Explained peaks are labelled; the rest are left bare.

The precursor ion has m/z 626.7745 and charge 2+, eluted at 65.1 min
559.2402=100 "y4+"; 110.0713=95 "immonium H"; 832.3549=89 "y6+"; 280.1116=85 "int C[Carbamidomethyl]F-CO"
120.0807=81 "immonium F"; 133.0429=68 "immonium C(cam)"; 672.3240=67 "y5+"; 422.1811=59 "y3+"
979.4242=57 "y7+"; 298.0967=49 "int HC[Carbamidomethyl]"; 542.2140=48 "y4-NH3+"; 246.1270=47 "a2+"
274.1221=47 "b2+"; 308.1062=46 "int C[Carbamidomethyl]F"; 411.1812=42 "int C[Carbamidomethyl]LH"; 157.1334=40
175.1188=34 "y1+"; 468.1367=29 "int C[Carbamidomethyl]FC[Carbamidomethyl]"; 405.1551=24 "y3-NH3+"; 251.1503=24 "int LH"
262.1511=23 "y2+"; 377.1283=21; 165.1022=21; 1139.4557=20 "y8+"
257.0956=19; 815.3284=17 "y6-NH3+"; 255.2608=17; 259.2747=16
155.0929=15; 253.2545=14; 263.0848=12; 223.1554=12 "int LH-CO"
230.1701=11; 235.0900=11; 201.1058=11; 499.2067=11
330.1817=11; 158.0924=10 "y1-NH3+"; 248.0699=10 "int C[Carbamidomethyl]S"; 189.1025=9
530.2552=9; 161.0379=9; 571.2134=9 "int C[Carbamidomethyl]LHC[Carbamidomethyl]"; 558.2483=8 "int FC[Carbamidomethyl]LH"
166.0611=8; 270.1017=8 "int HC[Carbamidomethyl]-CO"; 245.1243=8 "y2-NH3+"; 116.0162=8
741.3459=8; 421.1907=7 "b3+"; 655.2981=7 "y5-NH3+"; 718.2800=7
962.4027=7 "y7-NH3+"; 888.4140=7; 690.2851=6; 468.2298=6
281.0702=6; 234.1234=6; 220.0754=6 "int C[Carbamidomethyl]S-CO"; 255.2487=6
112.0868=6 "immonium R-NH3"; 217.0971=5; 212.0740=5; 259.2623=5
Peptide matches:
- LC[Carbamidomethyl]FC[Carbamidomethyl]LHC[Carbamidomethyl]SR - confident
Modified residues: carbamidomethylation on C2, carbamidomethylation on C4 and carbamidomethylation on C7 | Molecular formula: C51H81N17O14S3 | Theoretical neutral mass: 1251.5311 Da | Precursor error: +2.7 ppm | Cleavages seen: 8 of 8 | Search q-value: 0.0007 | Neutral mass: 1251.534 Da | Residues the ladder does not order: none

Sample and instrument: This one is from Mytilus galloprovincialis. The sample: run type: fraction series; material: hemocytes; tmt mix: 5 control and 5 Vibrio splendidus infected pools; fraction: high pH fraction 5. Peptides were generated by digestion with trypsin. MS instrument: LTQ Orbitrap Elite.